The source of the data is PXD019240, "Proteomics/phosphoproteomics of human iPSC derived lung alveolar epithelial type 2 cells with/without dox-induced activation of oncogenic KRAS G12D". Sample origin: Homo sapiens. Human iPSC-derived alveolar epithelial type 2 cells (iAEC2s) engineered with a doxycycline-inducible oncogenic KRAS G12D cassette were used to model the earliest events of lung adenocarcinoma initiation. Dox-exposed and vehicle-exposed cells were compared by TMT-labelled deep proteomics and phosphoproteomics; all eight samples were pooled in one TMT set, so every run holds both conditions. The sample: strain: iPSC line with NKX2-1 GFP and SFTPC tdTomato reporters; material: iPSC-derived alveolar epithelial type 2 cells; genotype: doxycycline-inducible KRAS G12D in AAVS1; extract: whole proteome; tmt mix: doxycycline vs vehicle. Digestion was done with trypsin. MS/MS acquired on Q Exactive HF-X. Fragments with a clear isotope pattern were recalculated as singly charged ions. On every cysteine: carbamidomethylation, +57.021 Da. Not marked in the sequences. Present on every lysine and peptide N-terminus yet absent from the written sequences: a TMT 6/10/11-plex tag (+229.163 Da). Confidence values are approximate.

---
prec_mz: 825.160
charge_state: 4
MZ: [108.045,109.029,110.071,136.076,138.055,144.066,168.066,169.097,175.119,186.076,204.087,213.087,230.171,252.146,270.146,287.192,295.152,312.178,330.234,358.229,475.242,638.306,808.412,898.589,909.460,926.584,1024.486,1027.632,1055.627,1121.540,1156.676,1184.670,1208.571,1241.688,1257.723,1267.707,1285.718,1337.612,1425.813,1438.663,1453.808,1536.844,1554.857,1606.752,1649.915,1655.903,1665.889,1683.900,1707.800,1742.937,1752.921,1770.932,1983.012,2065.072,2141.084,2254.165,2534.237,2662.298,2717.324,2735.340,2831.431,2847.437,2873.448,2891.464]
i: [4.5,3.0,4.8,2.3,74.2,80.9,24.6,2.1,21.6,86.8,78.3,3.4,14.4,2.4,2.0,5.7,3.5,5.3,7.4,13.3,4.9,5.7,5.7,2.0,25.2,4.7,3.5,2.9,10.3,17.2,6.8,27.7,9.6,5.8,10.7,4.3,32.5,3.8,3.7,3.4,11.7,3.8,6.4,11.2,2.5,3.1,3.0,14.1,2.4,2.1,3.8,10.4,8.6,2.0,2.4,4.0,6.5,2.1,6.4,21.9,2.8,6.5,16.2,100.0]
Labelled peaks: y1 175.119, y2 312.178, y3 475.242, y4 638.306, y6 808.412, y6(3+) 270.146, y7 909.460, y8 1024.486, y9 1121.540, y10 1208.571, y11 1337.612, y12 1438.663, y14 1606.752, y15 1707.800, y20 2534.237, b1 287.192, b2 358.229, b5 926.584, b6 1055.627, b7 1184.670, b8 1285.718, b10 1453.808, b11 1554.857, b12 1683.900, b13 1770.932, b15 1983.012, b17 2141.084, b18 2254.165, y2-NH3 295.152, b8-H2O 1267.707, b11-H2O 1536.844, b12-H2O 1665.889, b13-H2O 1752.921, a2 330.234, a5 898.589, a6 1027.632, a7 1156.676, a8 1257.723, a10 1425.813, a12 1655.903, a13 1742.937, HexNAc fragment oxonium 138.055, HexNAc fragment oxonium 144.066, HexNAc-2H2O oxonium 168.066, HexNAc-H2O oxonium 186.076, HexNAc oxonium 204.087, Y0 2891.464, internal AP 169.097, internal PD 213.087, H immonium 110.071, Y immonium 136.076, whole tag 230.171
Candidate sequences: {"GAPNKEETPATESPDTGLYYHR and O-linked sugar of composition HexNAc2 (+406.159 Da), position not fixed by the fragments": "90%"}
Precursor neutral mass: 3296.611 Da